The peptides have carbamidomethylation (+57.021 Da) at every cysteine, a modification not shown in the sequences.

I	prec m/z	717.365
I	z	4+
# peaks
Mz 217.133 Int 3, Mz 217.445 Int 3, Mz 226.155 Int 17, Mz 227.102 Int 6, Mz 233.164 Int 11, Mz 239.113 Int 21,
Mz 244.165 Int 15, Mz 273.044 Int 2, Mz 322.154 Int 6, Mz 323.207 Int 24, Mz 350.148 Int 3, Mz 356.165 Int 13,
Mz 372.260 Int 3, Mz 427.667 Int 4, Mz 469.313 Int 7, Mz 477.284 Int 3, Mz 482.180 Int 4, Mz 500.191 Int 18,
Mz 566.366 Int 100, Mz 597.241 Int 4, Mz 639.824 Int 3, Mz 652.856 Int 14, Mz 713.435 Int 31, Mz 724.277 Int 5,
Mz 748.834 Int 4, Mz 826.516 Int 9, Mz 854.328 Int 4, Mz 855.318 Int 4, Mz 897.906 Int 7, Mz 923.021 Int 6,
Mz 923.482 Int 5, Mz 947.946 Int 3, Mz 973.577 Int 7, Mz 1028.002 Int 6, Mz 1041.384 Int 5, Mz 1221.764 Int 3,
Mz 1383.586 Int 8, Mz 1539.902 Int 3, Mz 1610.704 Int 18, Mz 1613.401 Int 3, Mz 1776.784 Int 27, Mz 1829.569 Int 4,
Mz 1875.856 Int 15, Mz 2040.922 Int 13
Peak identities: 244.165 y2 | 372.260 y3 | 469.313 y4 | 566.366 y5 | 713.435 y6 | 826.516 y7 | 973.577 y8 | 923.021 y17²⁺ | 239.113 b2 | 500.191 b4 | 597.241 b5 | 854.328 b7 | 427.667 b7²⁺ | 1383.586 b12 | 748.834 b13²⁺ | 1610.704 b15 | 897.906 b17²⁺ | 2040.922 b19 | 226.155 y2-H2O | 322.154 b3-H2O | 482.180 b4-H2O | 1776.784 b17-H2O | 1875.856 b18-H2O | 323.207 internal PPK
ID: THTCPPCPAPELLGGPSVFLFPPKPK with a sodium ion in place of a proton (+21.982 Da); the site is not settled
Estimated confidence: 90%

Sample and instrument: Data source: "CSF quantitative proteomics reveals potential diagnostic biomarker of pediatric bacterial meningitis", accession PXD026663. Organism of origin: Homo sapiens. The proteins had been digested by trypsin. Instrument = Q Exactive. Peaks come from MaxQuant's processed lists, in which most multiply charged fragments are given as 1+.